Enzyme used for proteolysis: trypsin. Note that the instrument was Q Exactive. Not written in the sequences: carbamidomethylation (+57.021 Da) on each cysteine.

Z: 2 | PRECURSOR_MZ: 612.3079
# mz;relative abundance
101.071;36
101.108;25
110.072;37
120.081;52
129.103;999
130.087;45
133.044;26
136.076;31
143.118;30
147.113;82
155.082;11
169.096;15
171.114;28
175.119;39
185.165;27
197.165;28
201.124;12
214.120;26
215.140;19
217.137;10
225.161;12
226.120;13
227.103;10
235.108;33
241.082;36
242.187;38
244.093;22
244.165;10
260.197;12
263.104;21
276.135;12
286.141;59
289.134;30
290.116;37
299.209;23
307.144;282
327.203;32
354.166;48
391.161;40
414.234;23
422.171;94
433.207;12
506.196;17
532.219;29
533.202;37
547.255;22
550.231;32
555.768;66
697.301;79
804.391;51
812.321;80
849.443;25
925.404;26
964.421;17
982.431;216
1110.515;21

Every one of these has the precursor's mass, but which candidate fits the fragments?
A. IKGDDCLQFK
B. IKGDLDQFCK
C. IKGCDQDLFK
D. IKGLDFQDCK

(D)
Matches among the b and y ions: 8 for A, 10 for B, 7 for C and 12 for D.

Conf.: 0.99
Fragment assignments: [(147.113, "y1"), (307.144, "y2"), (422.171, "y3"), (550.231, "y4"), (697.301, "y5"), (812.321, "y6"), (925.404, "y7"), (982.431, "y8"), (1110.515, "y9"), (555.768, "y9^2"), (242.187, "b2"), (299.209, "b3"), (129.103, "y1-H2O"), (130.087, "y1-NH3"), (289.134, "y2-H2O"), (290.116, "y2-NH3"), (532.219, "y4-H2O"), (533.202, "y4-NH3"), (964.421, "y8-H2O"), (547.255, "y9-NH3^2"), (225.161, "b2-NH3"), (143.118, "int(GL-CO)"), (171.114, "int(GL)"), (235.108, "int(DF-CO)"), (244.093, "int(QD)"), (263.104, "int(DF)"), (276.135, "int(FQ)"), (286.141, "int(GLD)"), (391.161, "int(DFQ)"), (414.234, "int(KGLD)"), (433.207, "int(GLDF)"), (101.071, "Imm-Q"), (101.108, "Imm-K"), (120.081, "Imm-F"), (133.044, "Imm-C(cam)")]